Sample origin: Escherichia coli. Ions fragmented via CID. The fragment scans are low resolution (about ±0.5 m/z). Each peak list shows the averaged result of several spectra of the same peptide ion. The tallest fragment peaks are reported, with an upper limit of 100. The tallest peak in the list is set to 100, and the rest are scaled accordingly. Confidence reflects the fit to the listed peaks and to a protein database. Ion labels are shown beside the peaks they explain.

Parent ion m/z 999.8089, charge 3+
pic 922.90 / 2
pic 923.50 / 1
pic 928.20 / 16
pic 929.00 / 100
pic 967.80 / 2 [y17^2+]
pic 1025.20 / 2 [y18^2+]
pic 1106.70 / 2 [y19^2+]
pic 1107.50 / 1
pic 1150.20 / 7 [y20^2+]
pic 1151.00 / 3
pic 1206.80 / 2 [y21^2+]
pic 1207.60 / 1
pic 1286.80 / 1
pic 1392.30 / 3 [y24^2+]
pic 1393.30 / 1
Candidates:
1. TIPNC(+57.02)ISYDPAYAYEVAVIMHDGLER: 90%
Chemical formula: C133H201N33O42S2 | Calculated mass: 2996.4048 Da | Intensity explained: 13% | Cleavages seen: 6 of 25 | Source protein: Pyruvate dehydrogenase E1 component (aceE, P0AFG8) | Organism: Escherichia coli | Stretches of unproven order: T1-I2, P3-C5, P10-R26